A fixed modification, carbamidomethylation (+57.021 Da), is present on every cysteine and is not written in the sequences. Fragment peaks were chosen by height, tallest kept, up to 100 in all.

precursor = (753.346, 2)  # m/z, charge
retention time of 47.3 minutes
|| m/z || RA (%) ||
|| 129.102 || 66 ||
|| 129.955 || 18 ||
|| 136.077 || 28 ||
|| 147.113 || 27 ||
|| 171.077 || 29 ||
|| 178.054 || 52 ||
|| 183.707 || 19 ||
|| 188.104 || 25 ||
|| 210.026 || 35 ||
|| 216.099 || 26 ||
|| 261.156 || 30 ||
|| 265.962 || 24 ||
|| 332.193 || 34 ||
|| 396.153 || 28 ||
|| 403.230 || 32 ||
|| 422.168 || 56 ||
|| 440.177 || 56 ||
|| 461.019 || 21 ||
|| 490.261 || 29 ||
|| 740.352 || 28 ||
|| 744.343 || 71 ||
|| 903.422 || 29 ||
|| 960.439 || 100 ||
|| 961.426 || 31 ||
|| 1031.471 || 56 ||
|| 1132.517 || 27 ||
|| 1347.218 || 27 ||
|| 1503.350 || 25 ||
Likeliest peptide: QSGTTAGYSYSAANK
Probability correct: 99%
Mods: none
Matched intensity: 59%
Cleavages seen: 11 of 14
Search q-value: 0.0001
Protein match: Cytochrome c-1 (CYTC-1, O23138)
Protein's organism: Arabidopsis thaliana
Measured neutral mass: 1504.677 Da
Order not fixed by the main ion series: Q1-S2, G3-T4, S9-Y10
Ion assignments: 129.102: y(1)-H2O | 136.077: imm. Y | 147.113: y(1) | 188.104: a(2) | 216.099: b(2) | 261.156: y(2) | 332.193: y(3) | 403.230: y(4) | 490.261: y(5) | 740.352: y(7) | 744.343: precursor-H2O²⁺ | 903.422: y(8) | 960.439: y(9) | 1031.471: y(10) | 1132.517: y(11)

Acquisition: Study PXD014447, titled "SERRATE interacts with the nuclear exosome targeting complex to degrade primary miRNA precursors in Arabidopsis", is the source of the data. Taxonomy: Arabidopsis thaliana. Flowers ground in liquid nitrogen, lysed, anti-GFP or anti-FLAG magnetic microbead IP (μMACS), elution, trypsin digestion; nanoLC-MS/MS on EASY-nanoLC-1000 with Q Exactive Plus; Mascot/Proline, spectral counting. Proteins were proteolysed with trypsin.